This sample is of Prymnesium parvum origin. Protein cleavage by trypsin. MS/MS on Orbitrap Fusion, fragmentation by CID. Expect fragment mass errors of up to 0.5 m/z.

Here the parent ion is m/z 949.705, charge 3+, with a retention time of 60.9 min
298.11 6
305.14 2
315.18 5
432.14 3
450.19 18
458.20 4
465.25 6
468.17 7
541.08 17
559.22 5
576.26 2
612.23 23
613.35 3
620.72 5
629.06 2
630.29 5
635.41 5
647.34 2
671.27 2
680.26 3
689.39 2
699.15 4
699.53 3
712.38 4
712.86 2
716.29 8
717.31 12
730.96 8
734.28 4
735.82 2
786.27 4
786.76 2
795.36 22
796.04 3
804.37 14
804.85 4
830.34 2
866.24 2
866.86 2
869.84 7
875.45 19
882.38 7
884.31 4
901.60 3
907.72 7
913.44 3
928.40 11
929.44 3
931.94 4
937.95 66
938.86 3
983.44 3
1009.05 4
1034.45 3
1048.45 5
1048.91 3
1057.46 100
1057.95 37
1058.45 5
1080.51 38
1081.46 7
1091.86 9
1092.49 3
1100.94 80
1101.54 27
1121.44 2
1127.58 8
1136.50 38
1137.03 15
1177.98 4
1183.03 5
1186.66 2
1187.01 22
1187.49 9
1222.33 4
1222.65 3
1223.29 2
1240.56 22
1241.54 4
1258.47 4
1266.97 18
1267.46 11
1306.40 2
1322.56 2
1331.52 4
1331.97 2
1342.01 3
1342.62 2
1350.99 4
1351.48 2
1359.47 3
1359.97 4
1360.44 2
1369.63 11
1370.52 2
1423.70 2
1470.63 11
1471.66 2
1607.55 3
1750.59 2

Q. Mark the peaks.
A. 465.25 y(4)+ | 635.41 y(6)+ | 795.36 y(7)+ | 882.38 y(8)+ | 1080.51 y(10)+ | 541.08 y(10)++ | 1240.56 y(11)+ | 1369.63 y(12)+ | 1470.63 y(13)+ | 869.84 y(15)++ | 1009.05 y(17)++ | 1057.46 y(18)++ | 1100.94 y(19)++ | 1136.50 y(20)++ | 1187.01 y(21)++ | 1266.97 y(22)++ | 1331.52 y(23)++ | 1359.97 y(24)++ | 315.18 b(3)+ | 576.26 b(5)+ | 647.34 b(6)+ | 734.28 b(7)+ | 689.39 b(12)++ | 884.31 b(15)++ | 298.11 b(3)-NH3+ | 458.20 b(4)-NH3+ | 559.22 b(5)-NH3+ | 630.29 b(6)-NH3+ | 716.29 b(7)-H2O+ | 717.31 b(7)-NH3+ | 928.40 b(9)-H2O+ | 875.45 b(15)-H2O++ | 1183.03 b(21)-H2O++ | 804.37 b(14)++ or y(14)++ | 1241.54 y(11)+ M+1 | 1370.52 y(12)+ M+1 | 1471.66 y(13)+ M+1

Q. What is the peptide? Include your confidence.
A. QGEC(cam)TASPDYMHTEC(cam)PTSC(cam)GLC(cam)SAK (0.99)